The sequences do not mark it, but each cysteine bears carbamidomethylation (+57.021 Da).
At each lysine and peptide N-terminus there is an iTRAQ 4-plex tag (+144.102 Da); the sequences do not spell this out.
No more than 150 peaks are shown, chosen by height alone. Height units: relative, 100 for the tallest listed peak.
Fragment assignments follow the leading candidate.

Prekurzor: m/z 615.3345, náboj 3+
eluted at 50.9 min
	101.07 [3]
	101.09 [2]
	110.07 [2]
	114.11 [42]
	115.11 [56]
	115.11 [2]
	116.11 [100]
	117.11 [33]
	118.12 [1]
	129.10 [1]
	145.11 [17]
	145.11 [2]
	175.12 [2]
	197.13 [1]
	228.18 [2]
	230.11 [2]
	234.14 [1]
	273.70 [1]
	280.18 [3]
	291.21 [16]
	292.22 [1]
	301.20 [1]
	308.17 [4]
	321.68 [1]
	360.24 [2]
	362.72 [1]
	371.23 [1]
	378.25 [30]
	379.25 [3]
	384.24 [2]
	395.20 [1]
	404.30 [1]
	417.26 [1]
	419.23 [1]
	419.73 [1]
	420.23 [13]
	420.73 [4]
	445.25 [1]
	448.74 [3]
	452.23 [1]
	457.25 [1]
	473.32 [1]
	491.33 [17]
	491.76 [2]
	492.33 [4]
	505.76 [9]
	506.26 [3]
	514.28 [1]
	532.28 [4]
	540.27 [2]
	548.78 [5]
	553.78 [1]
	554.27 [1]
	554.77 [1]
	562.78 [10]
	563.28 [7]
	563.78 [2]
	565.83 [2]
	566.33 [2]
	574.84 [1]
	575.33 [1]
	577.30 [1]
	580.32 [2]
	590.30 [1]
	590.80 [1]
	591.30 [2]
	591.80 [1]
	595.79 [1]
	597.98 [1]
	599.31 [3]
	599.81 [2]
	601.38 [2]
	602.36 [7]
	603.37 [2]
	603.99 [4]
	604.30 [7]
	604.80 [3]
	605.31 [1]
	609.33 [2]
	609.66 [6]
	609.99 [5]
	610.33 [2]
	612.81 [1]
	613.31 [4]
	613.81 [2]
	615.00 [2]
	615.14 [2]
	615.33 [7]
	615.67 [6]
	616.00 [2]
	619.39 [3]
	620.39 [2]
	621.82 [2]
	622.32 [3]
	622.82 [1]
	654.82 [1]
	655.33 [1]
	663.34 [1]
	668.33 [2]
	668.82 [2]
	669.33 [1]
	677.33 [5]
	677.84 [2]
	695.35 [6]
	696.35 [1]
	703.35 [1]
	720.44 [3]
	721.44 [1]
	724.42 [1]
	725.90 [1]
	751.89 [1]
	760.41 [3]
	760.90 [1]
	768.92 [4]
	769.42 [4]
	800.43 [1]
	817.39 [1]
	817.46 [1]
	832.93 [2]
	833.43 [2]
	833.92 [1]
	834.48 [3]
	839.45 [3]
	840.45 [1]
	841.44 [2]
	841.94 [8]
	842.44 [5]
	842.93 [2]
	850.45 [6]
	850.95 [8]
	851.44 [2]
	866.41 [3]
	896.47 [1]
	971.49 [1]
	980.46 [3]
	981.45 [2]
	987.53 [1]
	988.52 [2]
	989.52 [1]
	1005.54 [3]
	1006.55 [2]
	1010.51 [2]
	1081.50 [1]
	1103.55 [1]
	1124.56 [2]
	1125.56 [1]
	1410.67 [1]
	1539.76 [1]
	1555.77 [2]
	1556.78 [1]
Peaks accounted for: imm. Q at 101.07, reporter at 114.11, reporter at 115.11, reporter at 115.11, reporter at 116.11, reporter at 117.11, reporter isotope at 118.12, cleaved tag at 145.11, internal TQ at 230.11, a1 at 280.18, y1 at 291.21, y1 isotope at 292.22, y4-H2O++ at 301.20, b1 at 308.17, y2-H2O at 360.24, b4++ at 362.72, y2 at 378.25, y2 isotope at 379.25, b2 at 395.20, internal SGK at 417.26, b5++ at 420.23, b5++ isotope at 420.73, internal GKD at 445.25, b6++ at 448.74, b3 at 452.23, y3-H2O at 473.32, y3 at 491.33, y3 isotope at 492.33, b7++ at 505.76, b7++ isotope at 506.26, internal SGKD at 532.28, b8-H2O++ at 553.78, b8-NH3++ at 554.27, b8-NH3++ isotope at 554.77, b8++ at 562.78, b8++ isotope at 563.28, b8++ 2nd isotope at 563.78, y4-H2O at 601.38, y4-NH3 at 602.36, y4-NH3 isotope at 603.37, b9-H2O++ at 604.30, b9-H2O++ isotope at 604.80, b9-H2O++ 2nd isotope at 605.31, precursor-H2O+++ at 609.33, precursor-NH3+++ at 609.66, precursor-NH3+++ isotope at 609.99, precursor-NH3+++ 2nd isotope at 610.33, b9++ at 613.31, b9++ isotope at 613.81, precursor+++ at 615.33, precursor+++ isotope at 615.67, precursor+++ 2nd isotope at 616.00, y4 at 619.39, y4 isotope at 620.39, b10-H2O++ at 668.33, b10-NH3++ at 668.82, b10-NH3++ isotope at 669.33, b10++ at 677.33, b10++ isotope at 677.84, y5 at 720.44, y5 isotope at 721.44, b4 at 724.42, y12-NH3++ at 760.41, y12-NH3++ isotope at 760.90, y12++ at 768.92, y12++ isotope at 769.42, y6-NH3 at 817.46, y6 at 834.48, b5 at 839.45, b5 isotope at 840.45, b6 at 896.47, y8-H2O at 987.53, y8-NH3 at 988.52, y8-NH3 isotope at 989.52, y8 at 1005.54, y8 isotope at 1006.55, b7 at 1010.51, y9-NH3 at 1103.55, b8 at 1124.56, b8 isotope at 1125.56
Best candidate: YSGKDGNNTQLSK
Confidence: 0.99
Runners-up: none
Mods: only the fixed ones
Molecular formula: C70[13C]9H130N21[15N]3O26
Theoretical neutral mass: 1842.9801 Da
Intensity explained: 80%
Bond coverage: 12 of 12
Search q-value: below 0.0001
Protein match: Protein S100-A11 (S100a11, P50543)
Organism: Mus musculus
Measured neutral mass: 1842.982 Da
Residues the ladder does not order: none

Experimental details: The sample was taken from Mus musculus. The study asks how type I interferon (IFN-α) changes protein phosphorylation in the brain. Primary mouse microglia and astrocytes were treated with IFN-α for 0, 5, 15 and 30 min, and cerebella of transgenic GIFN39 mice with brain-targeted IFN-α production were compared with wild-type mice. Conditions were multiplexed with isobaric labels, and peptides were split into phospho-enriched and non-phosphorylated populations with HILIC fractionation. Sample conditions: material: primary astrocytes; extract: singly phosphorylated peptides; fraction: 2. Protease: trypsin. MS/MS acquired on Q Exactive.